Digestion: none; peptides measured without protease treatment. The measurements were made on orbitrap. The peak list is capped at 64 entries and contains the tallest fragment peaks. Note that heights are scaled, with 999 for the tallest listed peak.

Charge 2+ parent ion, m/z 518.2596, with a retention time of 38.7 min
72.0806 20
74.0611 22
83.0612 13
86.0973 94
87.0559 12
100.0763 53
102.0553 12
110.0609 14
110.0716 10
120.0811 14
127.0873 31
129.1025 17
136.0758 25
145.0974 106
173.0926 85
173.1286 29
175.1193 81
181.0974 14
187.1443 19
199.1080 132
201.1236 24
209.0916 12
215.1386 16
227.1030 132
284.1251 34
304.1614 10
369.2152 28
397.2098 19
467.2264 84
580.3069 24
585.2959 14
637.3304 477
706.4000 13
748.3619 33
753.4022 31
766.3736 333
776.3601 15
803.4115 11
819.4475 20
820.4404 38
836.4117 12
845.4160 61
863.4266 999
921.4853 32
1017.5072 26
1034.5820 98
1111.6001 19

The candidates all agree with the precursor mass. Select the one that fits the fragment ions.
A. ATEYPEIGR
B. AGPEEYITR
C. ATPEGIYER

(C)
b and y ions matched in the spectrum: 3 for A, 1 for B and 8 for C.

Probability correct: 0.99
Fragment ions: y(7) (863.4266), y(5) (637.3304), y(6) (766.3736), int TP (199.1080), int PE (227.1030), a(2) (145.0974), imm L/I (86.0973), b(2) (173.0926), y(3) (467.2264), y(1) (175.1193), y(7)-H2O (845.4160), int PEG (284.1251), y(6)-H2O (748.3619), imm Y (136.0758), y(4) (580.3069), imm T (74.0611), int PEGI (397.2098), int TP-H2O (181.0974), imm E (102.0553), int PE-H2O (209.0916), y(2) (304.1614)